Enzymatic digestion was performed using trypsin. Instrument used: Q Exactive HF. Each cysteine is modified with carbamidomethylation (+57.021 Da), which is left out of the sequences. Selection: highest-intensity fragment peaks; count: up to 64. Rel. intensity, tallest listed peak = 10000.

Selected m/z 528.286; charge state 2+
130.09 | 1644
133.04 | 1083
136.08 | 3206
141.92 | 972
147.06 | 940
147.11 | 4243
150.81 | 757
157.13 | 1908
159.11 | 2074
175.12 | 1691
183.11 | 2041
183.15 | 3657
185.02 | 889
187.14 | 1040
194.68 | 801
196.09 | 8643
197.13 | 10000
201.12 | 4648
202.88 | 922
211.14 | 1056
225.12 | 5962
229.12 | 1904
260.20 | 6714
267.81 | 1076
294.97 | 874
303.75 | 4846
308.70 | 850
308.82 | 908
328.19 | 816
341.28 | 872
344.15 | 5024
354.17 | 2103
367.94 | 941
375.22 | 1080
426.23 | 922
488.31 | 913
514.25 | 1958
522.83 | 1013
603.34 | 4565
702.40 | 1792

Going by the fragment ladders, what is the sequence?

Since the precursor at m/z 528.286 has charge 2+, its neutral mass is 1054.557 Da.

y fragments, read from the C-terminus, starting with one water and one proton (19.018):
y1 147.11: +128.09 = K
y2 260.20: +113.09 = L/I
y3 375.22: +115.02 = D
y4 488.31: +113.09 = L/I
y5 603.34: +115.03 = D
y6 702.40: +99.06 = V
What is left from the last y ion to MH+: 353.16 = an open gap

From the N-terminus, the b series, with one proton (1.007) as its origin:
b ion 225.12: +224.11 = an open gap
b ion 354.17: +129.05 = E

That gives [224.11]EVDLDLK; these steps do not settle the rest. Each L may be isoleucine.

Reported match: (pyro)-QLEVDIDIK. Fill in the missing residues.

- (pyro)-QL: calculated 224.116, observed 224.11
Calculated mass 1054.555 Da; observed 1054.557 Da.

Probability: 99%
Marked peaks: 130.09 y1-NH3, 147.11 y1, 197.13 a2, 201.12 internal EV-CO, 225.12 b2, 229.12 internal EV, 260.20 y2, 328.19 internal VDI, 344.15 internal EVD, 354.17 b3, 375.22 y3, 488.31 y4, 603.34 y5, 702.40 y6